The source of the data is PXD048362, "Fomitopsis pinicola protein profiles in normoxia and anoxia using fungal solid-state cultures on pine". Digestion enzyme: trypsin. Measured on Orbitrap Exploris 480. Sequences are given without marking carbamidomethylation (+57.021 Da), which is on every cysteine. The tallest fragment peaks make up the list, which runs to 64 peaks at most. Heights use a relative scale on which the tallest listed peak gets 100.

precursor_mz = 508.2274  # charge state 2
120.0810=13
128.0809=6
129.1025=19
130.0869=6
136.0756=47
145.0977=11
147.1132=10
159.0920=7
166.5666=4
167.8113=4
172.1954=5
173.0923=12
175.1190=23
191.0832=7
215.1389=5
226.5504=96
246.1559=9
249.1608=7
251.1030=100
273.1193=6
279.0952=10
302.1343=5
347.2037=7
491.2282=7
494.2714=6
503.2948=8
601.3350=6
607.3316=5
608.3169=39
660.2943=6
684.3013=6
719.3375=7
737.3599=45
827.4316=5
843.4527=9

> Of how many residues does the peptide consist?
The peptide is 9 residues long.

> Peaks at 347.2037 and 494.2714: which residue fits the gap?
The distance between the peaks is 147.0677, which fits the residue mass of phenylalanine (F), 147.0684.

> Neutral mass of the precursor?
Subtract 1.00728 from the m/z and multiply the result by 2: 1014.440 Da.

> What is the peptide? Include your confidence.
DYEGGFATR, probability 99%

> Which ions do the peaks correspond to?
- a2, 251.1030
- imm. Y, 136.0756
- y7, 737.3599
- y6, 608.3169
- y1, 175.1190
- imm. F, 120.0810
- int. AT, 173.0923
- int. AT-CO, 145.0977
- b2, 279.0952
- y3, 347.2037
- y7-H2O, 719.3375
- y4, 494.2714

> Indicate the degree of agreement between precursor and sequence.
Referenced to the computed m/z of 508.2276, the error is -0.4 ppm.

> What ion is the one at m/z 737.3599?
Ion: y7. m/z: 737.3599. Corresponds to the last 7 residues (EGGFATR), charge 1+.

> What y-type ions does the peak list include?
y1, y3, y4, y6 and y7.